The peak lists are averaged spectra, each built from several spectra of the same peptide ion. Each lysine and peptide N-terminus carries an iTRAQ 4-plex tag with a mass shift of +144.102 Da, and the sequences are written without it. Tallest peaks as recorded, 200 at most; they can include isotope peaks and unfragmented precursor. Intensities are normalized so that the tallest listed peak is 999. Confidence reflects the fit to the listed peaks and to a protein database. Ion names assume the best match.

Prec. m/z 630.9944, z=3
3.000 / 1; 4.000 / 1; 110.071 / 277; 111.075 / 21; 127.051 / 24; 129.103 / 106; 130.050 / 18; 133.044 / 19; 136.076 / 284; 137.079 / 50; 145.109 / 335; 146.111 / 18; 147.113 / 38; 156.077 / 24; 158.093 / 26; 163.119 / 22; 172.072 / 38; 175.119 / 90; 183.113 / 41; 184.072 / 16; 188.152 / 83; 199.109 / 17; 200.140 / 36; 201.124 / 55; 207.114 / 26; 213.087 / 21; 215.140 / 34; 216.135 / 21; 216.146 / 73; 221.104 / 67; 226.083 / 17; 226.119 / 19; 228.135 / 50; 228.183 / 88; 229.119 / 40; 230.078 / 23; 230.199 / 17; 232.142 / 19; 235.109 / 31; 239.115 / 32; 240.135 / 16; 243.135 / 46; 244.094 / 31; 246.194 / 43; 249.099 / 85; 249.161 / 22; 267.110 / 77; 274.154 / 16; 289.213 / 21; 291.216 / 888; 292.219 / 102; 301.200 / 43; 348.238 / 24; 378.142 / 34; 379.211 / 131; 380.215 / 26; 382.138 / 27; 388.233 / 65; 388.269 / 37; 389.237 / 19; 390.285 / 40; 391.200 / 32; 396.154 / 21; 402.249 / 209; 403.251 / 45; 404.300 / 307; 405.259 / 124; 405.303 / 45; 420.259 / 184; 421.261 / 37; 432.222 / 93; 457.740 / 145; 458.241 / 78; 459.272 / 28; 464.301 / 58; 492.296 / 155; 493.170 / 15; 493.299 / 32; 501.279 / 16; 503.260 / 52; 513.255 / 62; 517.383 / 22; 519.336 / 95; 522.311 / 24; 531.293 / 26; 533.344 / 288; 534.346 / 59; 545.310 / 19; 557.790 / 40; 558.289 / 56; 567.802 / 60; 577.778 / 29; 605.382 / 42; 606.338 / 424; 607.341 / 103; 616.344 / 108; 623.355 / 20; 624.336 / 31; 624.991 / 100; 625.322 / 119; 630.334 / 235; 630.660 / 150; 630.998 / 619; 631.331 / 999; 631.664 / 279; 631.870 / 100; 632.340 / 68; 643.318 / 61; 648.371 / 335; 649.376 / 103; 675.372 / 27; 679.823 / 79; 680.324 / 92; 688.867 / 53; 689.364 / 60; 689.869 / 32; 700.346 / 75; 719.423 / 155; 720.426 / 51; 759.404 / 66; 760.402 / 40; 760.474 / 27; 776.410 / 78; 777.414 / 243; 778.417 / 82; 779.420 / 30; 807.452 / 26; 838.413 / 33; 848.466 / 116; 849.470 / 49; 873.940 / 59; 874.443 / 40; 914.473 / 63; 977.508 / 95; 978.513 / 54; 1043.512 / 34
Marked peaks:
Imm-H 110.071
Imm-H 13C 111.075
Imm-Y 136.076
Imm-Y 13C 137.079
intact tag 145.109
intact tag 13C 146.111
a1 188.152
int. IN-CO 200.140
int. DI-CO 201.124
int. LE-CO 215.140
b1 216.146
int. IN 228.135
int. DI 229.119
int. EH-CO 239.115
int. LE 243.135
int. EH-H2O 249.099
int. EH 267.110
y1 291.216
y1 13C 292.219
int. EEH-H2O 378.142
b2 379.211
b2 13C 380.215
int. HED 382.138
int. YIN 391.200
int. EEH 396.154
y2-H2O 402.249
y2-H2O 13C 403.251
y2 420.259
y2 13C 421.261
y6^2+ 457.740
y6^2+ 13C 458.241
a3 464.301
b3 492.296
b3 13C 493.299
y7-H2O^2+ 513.255
y3 533.344
y3 13C 534.346
b8^2+ 557.790
b8^2+ 13C 558.289
y8-H2O^2+ 577.778
b4 606.338
b4 13C 607.341
parent-H2O^3+ 624.991
parent-H2O^3+ 13C 625.322
parent^3+ 630.998
parent^3+ 13C 631.331
parent^3+ 13C2 631.664
y4 648.371
y4 13C 649.376
b10^2+ 679.823
b10^2+ 13C 680.324
y10^2+ 700.346
b5 719.423
b5 13C 720.426
y5-H2O 759.404
y5-H2O 13C 760.402
y5 777.414
y5 13C 778.417
y5 13C2 779.420
y12^2+ 838.413
b6 848.466
b6 13C 849.470
y6 914.473
b7 977.508
b7 13C 978.513
y7 1043.512
Candidates: {"AYINLEEHEDIEK": "99%"}
PTMs: only the fixed ones
Elemental formula: C78[13C]6H131N19[15N]2O28
Calculated mass: 1889.9614 Da
Intensity explained: 72%
Cleavages seen: 12 of 12
Order not shown by the fragments: none

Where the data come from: The material is from Plasmodium falciparum. The peptide ions were fragmented by HCD.